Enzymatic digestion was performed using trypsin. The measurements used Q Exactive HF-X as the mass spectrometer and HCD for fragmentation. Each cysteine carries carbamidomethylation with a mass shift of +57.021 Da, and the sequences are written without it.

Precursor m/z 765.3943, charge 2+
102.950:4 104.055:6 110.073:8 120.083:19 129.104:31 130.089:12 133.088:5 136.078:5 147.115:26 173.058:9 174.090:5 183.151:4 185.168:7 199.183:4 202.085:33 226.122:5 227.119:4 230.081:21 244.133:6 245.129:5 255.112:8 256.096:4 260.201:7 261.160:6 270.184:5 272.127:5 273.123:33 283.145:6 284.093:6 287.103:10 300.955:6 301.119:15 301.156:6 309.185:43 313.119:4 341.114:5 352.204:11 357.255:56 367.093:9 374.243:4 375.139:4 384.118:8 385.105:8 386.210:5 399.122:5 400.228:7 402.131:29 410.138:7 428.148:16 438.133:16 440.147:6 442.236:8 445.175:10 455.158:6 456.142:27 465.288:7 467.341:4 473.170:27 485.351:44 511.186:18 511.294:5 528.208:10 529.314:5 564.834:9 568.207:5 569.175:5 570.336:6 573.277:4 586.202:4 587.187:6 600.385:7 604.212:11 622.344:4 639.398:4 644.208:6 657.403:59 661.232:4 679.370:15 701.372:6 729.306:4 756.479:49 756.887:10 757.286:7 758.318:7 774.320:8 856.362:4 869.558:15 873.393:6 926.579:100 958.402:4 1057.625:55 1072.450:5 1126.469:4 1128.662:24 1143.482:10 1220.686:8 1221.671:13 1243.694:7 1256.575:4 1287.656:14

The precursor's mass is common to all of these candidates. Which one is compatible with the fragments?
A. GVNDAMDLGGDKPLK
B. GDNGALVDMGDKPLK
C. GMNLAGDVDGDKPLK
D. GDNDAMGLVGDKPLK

GDNDAMGLVGDKPLK, option D.

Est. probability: 99%
Explained peaks:
  147.115 y(1)
  260.201 y(2)
  357.255 y(3)
  485.351 y(4)
  600.385 y(5)
  657.403 y(6)
  756.479 y(7)
  869.558 y(8)
  926.579 y(9)
  1057.625 y(10)
  529.314 y(10)²⁺
  1128.662 y(11)
  564.834 y(11)²⁺
  1243.694 y(12)
  622.344 y(12)²⁺
  679.370 y(13)²⁺
  173.058 b(2)
  287.103 b(3)
  402.131 b(4)
  473.170 b(5)
  604.212 b(6)
  661.232 b(7)
  774.320 b(8)
  873.393 b(9)
  129.104 y(1)-H2O
  130.089 y(1)-NH3
  467.341 y(4)-H2O
  639.398 y(6)-H2O
  384.118 b(4)-H2O
  385.105 b(4)-NH3
  455.158 b(5)-H2O
  456.142 b(5)-NH3
  586.202 b(6)-H2O
  587.187 b(6)-NH3
  644.208 b(7)-NH3
  757.286 b(8)-NH3
  856.362 b(9)-NH3
  445.175 a(5)
  756.887 p-NH3²⁺
  202.085 internal DN-CO
  230.081 internal DN
  244.133 internal DK
  270.184 internal GLV
  272.127 internal VGD
  301.119 internal NDA
  301.156 internal GDK
  375.139 internal DAMG
  400.228 internal VGDK
  104.055 imm M